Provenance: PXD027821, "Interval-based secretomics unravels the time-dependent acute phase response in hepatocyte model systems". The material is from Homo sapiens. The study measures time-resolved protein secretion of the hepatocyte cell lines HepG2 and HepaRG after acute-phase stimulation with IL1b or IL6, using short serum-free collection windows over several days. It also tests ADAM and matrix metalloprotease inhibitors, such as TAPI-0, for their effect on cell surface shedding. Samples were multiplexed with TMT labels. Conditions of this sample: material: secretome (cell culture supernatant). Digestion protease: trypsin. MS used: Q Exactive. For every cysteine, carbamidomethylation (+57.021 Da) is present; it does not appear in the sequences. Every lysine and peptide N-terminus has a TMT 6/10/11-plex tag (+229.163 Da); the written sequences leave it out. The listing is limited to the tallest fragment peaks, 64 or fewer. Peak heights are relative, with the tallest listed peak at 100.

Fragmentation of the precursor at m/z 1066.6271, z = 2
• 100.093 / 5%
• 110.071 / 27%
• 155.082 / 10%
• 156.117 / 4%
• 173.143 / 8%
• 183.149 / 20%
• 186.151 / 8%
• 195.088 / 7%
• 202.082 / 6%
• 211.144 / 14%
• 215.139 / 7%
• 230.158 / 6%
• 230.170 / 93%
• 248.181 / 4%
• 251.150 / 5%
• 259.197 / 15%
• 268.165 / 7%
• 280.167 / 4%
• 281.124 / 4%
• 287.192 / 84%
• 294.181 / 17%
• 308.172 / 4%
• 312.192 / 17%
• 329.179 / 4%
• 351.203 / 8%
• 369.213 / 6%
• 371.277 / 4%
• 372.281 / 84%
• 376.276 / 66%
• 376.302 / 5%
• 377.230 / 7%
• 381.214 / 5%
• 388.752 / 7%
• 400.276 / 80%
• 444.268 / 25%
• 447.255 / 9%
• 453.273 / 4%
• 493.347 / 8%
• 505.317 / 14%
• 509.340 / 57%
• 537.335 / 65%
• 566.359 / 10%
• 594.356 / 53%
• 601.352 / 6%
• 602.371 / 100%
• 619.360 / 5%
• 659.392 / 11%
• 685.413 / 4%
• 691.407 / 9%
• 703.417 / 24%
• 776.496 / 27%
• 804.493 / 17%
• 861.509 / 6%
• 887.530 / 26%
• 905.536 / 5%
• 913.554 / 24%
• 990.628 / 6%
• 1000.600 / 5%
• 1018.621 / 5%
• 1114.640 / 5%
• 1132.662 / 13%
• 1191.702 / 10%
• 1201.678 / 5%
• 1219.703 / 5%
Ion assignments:
- 110.071: imm(H)
- 155.082: internal GP
- 183.149: internal PL-CO
- 195.088: internal HG
- 202.082: internal NS
- 211.144: internal PL
- 215.139: internal LT
- 230.170: whole tag
- 251.150: internal LH
- 259.197: a1+
- 268.165: internal GPL
- 287.192: b1+
- 294.181: internal PLT-H2O
- 308.172: internal LHG
- 312.192: internal PLT
- 369.213: internal GPLT
- 372.281: a2+
- 376.276: y1+
- 400.276: b2+
- 505.317: y2+
- 509.340: a3+
- 537.335: b3+
- 566.359: a4+
- 594.356: b4+
- 601.352: b10-H2O++
- 602.371: y3+
- 685.413: y4-H2O+
- 691.407: b5+
- 703.417: y4+
- 776.496: a6+
- 804.493: b6+
- 887.530: b7-H2O+
- 905.536: b7+
- 913.554: y6+
- 990.628: a8+
- 1018.621: b8+
- 1114.640: y8+
- 1132.662: b9+
- 1191.702: a10+
- 1201.678: b10-H2O+
- 1219.703: b10+
Match: GLHGPLTLNSPLTPEK
Probability: 99%
Molecular formula: C91[13C]8H164N22[15N]2O27; Calculated mass: 2131.2407 Da; Precursor mass error: -0.5 ppm; Cleavages seen: 14 of 15; Organism: Homo sapiens; Neutral mass: 2131.240 Da; Residues the ladder does not order: P11-L12